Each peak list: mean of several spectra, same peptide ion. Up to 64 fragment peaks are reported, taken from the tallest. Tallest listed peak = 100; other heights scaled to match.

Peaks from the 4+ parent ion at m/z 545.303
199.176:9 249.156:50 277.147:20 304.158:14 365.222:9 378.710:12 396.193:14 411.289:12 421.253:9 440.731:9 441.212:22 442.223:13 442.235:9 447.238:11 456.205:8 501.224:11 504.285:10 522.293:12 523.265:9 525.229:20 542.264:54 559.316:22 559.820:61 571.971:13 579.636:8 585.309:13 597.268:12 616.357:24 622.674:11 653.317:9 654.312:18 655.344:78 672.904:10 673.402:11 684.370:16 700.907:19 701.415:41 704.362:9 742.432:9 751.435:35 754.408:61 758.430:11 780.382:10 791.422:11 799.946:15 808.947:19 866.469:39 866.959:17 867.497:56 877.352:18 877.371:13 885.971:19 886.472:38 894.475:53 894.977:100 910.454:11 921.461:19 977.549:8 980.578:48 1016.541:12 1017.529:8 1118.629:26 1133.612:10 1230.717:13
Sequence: YLLGDN(deam)TGILHLLVLTHER
How sure: 99%
Chemical formula: C99H160N26O29
Matched intensity: 56%
Bond coverage: 15 of 18
Peak assignments: 304.158 is y2, 441.212 is y3, 542.264 is y4, 655.344 is y5, 754.408 is y6, 867.497 is y7, 980.578 is y8, 559.316 is y9^2, 1230.717 is y10, 700.907 is y12^2, 751.435 is y13^2, 808.947 is y14^2, 866.469 is y15^2, 894.977 is y16^2, 277.147 is b2, 525.229 is y4-NH3, 742.432 is y13-H2O^2, 799.946 is y14-H2O^2, 885.971 is y16-H2O^2, 886.472 is y16-NH3^2, 704.362 is b13-NH3^2, 249.156 is a2, 421.253 is internal GILH, 866.959 is y15^2 13C

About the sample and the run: Sample from Zea mays. Fragmentation method: CID.